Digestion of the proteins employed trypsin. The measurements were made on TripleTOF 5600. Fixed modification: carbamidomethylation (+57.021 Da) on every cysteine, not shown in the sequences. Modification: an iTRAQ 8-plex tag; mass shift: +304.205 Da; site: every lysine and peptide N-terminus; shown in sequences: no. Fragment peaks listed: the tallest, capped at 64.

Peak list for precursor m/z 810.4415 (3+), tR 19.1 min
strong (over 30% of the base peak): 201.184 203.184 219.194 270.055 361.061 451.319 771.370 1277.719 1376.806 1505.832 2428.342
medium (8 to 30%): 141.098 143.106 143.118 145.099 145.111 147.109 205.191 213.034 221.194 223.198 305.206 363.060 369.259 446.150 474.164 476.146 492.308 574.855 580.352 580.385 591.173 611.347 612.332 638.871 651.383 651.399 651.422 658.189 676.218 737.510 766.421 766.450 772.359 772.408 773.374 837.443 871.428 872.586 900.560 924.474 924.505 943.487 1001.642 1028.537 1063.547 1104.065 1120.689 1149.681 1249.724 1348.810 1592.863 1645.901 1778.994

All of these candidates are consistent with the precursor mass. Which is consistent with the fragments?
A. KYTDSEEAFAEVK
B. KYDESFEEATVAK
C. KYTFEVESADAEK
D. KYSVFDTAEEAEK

C: KYTFEVESADAEK. b and y ions matched: 5 for A, 4 for B, 14 for C and 6 for D.

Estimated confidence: 0.99
Assignments: 369.259 b1++ | 451.319 y1 | 492.308 b3-H2O++ | 574.855 b4++ | 580.352 y2 | 651.399 y3 | 737.510 b1 | 766.421 y4 | 872.586 a2 | 900.560 b2 | 924.505 y6 | 1001.642 b3 | 1277.719 b5 | 1348.810 a6 | 1376.806 b6 | 1505.832 b7 | 1592.863 b8 | 1645.901 b9-H2O